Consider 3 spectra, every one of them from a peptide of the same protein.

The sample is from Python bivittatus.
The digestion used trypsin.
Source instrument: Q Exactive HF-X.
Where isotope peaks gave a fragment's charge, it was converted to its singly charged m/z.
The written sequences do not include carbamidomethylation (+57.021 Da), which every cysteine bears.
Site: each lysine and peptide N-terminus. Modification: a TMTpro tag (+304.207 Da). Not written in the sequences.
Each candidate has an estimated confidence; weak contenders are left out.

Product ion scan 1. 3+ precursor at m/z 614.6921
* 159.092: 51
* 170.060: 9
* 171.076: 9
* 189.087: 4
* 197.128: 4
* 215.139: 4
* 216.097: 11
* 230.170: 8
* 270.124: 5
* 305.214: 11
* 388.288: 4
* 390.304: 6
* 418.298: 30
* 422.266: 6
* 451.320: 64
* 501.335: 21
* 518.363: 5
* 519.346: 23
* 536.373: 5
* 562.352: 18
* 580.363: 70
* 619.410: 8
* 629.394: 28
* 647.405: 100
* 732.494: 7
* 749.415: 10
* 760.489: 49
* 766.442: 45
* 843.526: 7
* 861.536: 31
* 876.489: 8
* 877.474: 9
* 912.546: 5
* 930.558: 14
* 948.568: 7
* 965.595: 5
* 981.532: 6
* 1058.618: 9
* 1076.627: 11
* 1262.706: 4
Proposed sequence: LTQLTSQWEK [99%]
Peak assignments: {"y1": 451.32, "y2": 580.36, "y3": 766.44, "y5": 981.53, "b1": 418.30, "b2": 519.35, "b3": 647.41, "b4": 760.49, "b5": 861.54, "b6": 948.57, "b7": 1076.63, "b8": 1262.71, "y2-H2O": 562.35, "y3-NH3": 749.42, "y4-H2O": 876.49, "y4-NH3": 877.47, "b2-H2O": 501.34, "b3-H2O": 629.39, "b5-H2O": 843.53, "b6-H2O": 930.56, "b7-H2O": 1058.62, "a1": 390.30, "a3": 619.41, "a4": 732.49, "TS-H2O internal": 171.08, "TS internal": 189.09, "LT-H2O internal": 197.13, "LT internal": 215.14, "SQ internal": 216.10, "immonium W": 159.09, "tag ion": 305.21}

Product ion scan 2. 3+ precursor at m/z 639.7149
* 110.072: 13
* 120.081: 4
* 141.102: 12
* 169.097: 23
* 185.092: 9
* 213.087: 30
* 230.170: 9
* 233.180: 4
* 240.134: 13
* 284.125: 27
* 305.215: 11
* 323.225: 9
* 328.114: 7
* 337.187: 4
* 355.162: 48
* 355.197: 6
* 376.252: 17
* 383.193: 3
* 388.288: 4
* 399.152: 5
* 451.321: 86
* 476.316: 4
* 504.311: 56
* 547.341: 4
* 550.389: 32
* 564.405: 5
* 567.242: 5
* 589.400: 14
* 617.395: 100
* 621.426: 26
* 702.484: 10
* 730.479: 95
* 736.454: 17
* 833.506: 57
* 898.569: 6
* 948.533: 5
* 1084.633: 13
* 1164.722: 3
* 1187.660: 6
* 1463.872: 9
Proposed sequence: AQLLPAADPDAVK [99%]
Peak assignments: {"y1": 451.32, "y2": 550.39, "y3": 621.43, "y4": 736.45, "y5": 833.51, "y6": 948.53, "y9": 1187.66, "b1": 376.25, "b2": 504.31, "b3": 617.40, "b4": 730.48, "b6": 898.57, "b8": 1084.63, "a2": 476.32, "a3": 589.40, "a4": 702.48, "PA-CO internal": 141.10, "PA internal": 169.10, "DP-CO internal": 185.09, "DP internal": 213.09, "PAA internal": 240.13, "ADP internal": 284.13, "DPD internal": 328.11, "PAAD internal": 355.16, "PDAV internal": 383.19, "ADPD internal": 399.15, "PAADPD internal": 567.24, "tag ion": 305.22}

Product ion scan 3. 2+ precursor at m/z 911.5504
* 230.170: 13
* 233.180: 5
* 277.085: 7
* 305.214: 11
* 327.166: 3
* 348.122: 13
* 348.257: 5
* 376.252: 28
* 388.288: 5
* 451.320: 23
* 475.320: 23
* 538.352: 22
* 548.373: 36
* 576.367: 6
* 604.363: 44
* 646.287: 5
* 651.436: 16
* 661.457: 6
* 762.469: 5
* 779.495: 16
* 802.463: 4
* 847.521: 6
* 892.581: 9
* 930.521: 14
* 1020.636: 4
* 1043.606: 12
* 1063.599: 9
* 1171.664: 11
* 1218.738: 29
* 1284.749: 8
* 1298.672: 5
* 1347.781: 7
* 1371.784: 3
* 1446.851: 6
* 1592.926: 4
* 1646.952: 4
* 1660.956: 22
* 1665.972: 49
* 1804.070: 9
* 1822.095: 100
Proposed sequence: AVEPTQIQLSK [99%]
Peak assignments: {"y1": 451.32, "y2": 538.35, "y3": 651.44, "y4": 779.50, "y5": 892.58, "y6": 1020.64, "y8": 1218.74, "y9": 1347.78, "y10": 1446.85, "b1": 376.25, "b2": 475.32, "b3": 604.36, "b5": 802.46, "b6": 930.52, "b7": 1043.61, "b8": 1171.66, "b9": 1284.75, "b10": 1371.78, "y4-NH3": 762.47, "a1": 348.26, "a3": 576.37, "precursor": 1822.10, "PTQ internal": 327.17, "tag ion": 305.21}

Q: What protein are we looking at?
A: Dystrophin-like (LOC103062955, A0A9F5MVI1).